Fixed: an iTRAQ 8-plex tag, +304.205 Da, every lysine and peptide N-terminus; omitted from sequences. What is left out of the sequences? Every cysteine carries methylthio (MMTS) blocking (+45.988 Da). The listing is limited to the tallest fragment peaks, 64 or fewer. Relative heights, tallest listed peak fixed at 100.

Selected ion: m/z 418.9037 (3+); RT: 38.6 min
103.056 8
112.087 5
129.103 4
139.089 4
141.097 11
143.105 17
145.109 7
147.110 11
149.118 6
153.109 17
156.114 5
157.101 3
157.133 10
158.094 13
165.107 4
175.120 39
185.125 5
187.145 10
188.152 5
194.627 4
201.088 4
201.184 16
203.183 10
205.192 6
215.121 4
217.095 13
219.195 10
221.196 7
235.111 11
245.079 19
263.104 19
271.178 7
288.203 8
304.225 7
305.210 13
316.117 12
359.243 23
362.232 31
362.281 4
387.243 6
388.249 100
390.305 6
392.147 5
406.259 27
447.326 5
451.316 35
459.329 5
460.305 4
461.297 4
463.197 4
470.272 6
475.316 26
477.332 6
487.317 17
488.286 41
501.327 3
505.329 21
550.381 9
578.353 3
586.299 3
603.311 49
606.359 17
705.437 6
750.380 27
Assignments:
y5: 603.311
y4: 488.286
y1: 175.120
y6: 750.380
b1: 406.259
y3: 359.243
b2: 505.329
b2-H2O: 487.317
y1-NH3: 158.094
internal DEA: 316.117
y2: 288.203
y2-NH3: 271.178
y4-H2O: 470.272
a2: 477.332
internal FDE: 392.147
imm(R-NH3): 112.087
Best match: TVFDEAIR
Confidence in the match: 99%
Could also be: nothing close
Formula: C49[13C]7H91N14[15N]O17; Calculated monoisotopic mass: 1253.6923 Da; Error: -2.4 ppm; Order not shown by the fragments: none

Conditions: The specimen is from Homo sapiens. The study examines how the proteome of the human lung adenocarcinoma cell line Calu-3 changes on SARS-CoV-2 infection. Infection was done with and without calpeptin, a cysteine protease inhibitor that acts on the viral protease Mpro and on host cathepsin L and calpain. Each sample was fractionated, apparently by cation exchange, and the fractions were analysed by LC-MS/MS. Sample details: strain: Calu-3; material: cells. The enzyme used for digestion was trypsin. The spectra were recorded on TripleTOF 5600.